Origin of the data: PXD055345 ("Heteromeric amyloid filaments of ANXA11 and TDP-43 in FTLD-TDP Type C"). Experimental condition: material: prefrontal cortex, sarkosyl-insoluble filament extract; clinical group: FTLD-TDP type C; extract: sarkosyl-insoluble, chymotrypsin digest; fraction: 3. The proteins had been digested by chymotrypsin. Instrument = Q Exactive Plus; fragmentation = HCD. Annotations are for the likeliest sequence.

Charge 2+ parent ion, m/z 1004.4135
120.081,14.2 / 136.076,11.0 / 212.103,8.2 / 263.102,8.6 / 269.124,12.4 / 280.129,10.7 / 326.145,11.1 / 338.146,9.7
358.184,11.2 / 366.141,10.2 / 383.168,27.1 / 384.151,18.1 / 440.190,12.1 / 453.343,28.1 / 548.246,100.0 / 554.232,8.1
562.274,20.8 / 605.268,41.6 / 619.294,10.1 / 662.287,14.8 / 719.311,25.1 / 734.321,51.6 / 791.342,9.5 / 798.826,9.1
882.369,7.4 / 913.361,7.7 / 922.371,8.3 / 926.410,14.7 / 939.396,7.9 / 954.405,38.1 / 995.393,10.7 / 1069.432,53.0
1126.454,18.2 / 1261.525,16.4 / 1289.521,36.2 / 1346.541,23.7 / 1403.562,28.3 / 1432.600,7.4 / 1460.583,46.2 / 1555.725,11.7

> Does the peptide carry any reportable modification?
Yes. Modification list: deamidation on N11.

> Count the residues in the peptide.
Peptide length = 22 residues.

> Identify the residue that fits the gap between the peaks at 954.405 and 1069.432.
The gap is 115.027, which matches asparagine (N) with deamidation, residue mass 115.027.

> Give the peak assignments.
{"280.13": "y2 +NF", "548.25": "y6", "605.27": "y7 +G", "662.29": "y8 +G", "719.31": "y9 +G", "882.37": "y10 +Y", "939.40": "y11 +G", "358.18": "b4", "562.27": "b6 +GF", "619.29": "b7 +G", "734.32": "b8 +D", "791.34": "b9 +G", "954.41": "b10 +Y", "1069.43": "b11 +N[Deamidated]", "1126.45": "b12 +G", "1289.52": "b13 +Y", "1346.54": "b14 +G", "1403.56": "b15 +G", "1460.58": "b16 +G", "263.10": "y2-NH3", "922.37": "y11-NH3", "798.83": "b18-H2O++", "913.36": "b21-NH3++", "926.41": "a10", "1261.53": "a13", "212.10": "int GGP", "269.12": "int GGGP", "383.17": "int PGGGN", "120.08": "imm. F", "136.08": "imm. Y"}

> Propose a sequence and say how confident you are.
GSGRGFGDGYN[Deamidated]GYGGGPGGGNF
Probability: 99%

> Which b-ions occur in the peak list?
b4, b6, b7, b8, b9, b10, b11, b12, b13, b14, b15 and b16.

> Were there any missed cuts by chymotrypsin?
Uncut after F6, Y10 and Y13; total 3.

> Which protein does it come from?
Heterogeneous nuclear ribonucleoproteins A2/B1 (HNRNPA2B1, P22626), residues 235 to 256.

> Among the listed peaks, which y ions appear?
y2, y6, y7, y8, y9, y10 and y11.